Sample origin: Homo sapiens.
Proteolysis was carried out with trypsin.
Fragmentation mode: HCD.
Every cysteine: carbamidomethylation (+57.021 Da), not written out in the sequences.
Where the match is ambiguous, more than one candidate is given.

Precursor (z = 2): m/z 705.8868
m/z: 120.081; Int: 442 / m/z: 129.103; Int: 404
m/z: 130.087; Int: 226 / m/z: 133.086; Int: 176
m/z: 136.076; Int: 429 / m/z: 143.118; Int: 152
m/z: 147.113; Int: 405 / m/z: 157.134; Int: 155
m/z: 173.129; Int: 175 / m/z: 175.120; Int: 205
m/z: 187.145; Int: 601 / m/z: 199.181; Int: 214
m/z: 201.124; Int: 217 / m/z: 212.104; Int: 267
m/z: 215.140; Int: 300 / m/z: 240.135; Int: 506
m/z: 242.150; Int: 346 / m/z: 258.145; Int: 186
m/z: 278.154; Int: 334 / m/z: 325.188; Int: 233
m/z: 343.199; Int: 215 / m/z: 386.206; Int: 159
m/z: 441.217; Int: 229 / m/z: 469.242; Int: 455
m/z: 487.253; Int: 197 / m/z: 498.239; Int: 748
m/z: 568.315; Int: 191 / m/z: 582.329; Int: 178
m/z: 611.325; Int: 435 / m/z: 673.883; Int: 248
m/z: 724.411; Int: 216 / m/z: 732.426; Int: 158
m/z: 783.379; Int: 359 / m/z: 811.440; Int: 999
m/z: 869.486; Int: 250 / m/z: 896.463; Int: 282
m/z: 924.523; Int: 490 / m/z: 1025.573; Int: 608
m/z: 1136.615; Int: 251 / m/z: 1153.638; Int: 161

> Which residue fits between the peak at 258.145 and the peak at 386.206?
The gap comes to 128.061. The residue that fits is glutamine (Q), residue mass 128.059.

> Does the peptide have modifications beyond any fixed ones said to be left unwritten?
Yes, report carbamylation on the N-terminus.

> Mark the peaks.
129.103,y1-H2O
130.087,y1-NH3
136.076,imm Y
147.113,y1
173.129,internal-IS-CO
187.145,internal-TI-CO
201.124,internal-IS
215.140,internal-TI
240.135,b2-H2O
242.150,internal-LQ
258.145,b2
278.154,y2
325.188,internal-LQT-H2O
343.199,internal-LQT
386.206,b3
441.217,y3
469.242,b4-H2O
487.253,b4
498.239,y4
568.315,y10-H2O++
582.329,b5-H2O
611.325,y5
724.411,y6
811.440,y7
924.523,y8
1025.573,y9
1136.615,y10-NH3
1153.638,y10

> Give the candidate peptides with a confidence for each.
(+43.01)-TLQTISLLGYMK
Posterior probability: 0.99

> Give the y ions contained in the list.
y1, y2, y3, y4, y5, y6, y7, y8, y9 and y10.